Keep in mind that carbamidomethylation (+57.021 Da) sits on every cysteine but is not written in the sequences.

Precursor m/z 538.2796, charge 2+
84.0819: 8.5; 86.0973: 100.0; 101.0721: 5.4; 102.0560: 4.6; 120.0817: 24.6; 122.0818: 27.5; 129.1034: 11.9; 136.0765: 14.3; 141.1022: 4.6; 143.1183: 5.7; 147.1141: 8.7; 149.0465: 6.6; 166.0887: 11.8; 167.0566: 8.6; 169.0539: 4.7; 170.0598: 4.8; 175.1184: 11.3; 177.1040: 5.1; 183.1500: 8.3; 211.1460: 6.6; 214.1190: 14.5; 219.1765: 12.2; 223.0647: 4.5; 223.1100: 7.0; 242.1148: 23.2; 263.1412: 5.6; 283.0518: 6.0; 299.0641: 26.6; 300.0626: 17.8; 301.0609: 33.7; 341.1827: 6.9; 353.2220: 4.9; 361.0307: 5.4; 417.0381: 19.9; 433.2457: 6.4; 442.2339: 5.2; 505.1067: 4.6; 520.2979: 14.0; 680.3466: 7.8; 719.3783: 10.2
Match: (fo)-GGVVTSNPLGF, probability 0.70
Observed mass: 1074.545 Da
Annotation: 86.0973 (immonium L/I) | 120.0817 (immonium F) | 242.1148 (b3+) | 214.1190 (a3+) | 166.0887 (y1+) | 223.1100 (y2+) | 341.1827 (b4+) | 433.2457 (y4+) | 442.2339 (b5+)

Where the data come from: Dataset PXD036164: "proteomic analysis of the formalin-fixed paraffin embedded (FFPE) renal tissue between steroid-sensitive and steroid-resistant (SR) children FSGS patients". Organism: Homo sapiens. Experimental condition: material: kidney biopsy, formalin-fixed paraffin-embedded; clinical group: focal segmental glomerulosclerosis (children). Protein digestion was performed with trypsin. Fragmentation by HCD; spectra measured on Q Exactive HF.